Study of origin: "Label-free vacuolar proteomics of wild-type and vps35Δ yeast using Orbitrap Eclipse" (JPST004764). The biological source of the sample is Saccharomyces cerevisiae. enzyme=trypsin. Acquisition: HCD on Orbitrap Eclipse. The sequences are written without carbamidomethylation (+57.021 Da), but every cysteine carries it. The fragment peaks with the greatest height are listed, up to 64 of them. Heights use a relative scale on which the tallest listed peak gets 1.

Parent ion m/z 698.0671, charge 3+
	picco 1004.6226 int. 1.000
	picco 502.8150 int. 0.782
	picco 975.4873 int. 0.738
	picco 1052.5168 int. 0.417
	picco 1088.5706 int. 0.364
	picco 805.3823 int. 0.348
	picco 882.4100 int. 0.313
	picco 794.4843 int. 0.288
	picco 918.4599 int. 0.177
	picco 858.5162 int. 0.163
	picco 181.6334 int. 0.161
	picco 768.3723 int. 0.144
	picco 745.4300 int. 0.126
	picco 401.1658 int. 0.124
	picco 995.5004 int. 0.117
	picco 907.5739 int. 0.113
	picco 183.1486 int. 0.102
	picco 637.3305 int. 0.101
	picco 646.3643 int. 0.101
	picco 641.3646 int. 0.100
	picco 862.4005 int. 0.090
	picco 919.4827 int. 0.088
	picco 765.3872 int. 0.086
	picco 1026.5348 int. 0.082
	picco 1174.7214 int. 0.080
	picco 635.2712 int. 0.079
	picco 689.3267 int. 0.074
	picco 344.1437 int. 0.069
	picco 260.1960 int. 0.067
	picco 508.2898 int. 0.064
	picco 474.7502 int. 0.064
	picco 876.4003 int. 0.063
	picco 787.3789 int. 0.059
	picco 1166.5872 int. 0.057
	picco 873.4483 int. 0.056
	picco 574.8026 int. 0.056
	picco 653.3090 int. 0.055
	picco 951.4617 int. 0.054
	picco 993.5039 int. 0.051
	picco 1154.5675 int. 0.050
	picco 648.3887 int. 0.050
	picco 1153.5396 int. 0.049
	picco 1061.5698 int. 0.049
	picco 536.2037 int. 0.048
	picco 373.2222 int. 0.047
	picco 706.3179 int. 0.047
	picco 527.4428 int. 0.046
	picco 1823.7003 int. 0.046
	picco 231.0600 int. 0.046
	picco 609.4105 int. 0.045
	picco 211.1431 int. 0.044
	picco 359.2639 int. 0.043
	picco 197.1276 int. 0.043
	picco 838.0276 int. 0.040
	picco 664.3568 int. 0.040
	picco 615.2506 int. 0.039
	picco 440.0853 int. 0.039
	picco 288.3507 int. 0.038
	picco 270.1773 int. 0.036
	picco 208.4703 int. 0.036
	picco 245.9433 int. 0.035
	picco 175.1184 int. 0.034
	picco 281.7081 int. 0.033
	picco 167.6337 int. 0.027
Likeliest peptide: GLPHADDVLGLPIGQHIVIK, probability 99%
Mods: none | Calculated monoisotopic mass: 2091.1841 Da | Mass error: -2.2 ppm | Cleavages seen: 11 of 19 | Protein's organism: Saccharomyces cerevisiae | Order taken from the database: G1-L2, P3-D7, G14-Q15, H16-I17, I19-K20
Fragment ions:
  260.20 y2
  359.26 y3
  609.41 y5
  794.48 y7
  907.57 y8
  1004.62 y9
  502.82 y9++
  1174.72 y11
  641.36 y18+++
  706.32 b7
  805.38 b8
  918.46 b9
  975.49 b10
  1088.57 b11
  787.38 b8-H2O
  183.15 internal LP-CO
  211.14 internal LP
  231.06 internal DD
  401.17 internal ADDV
  646.36 internal PIGQHI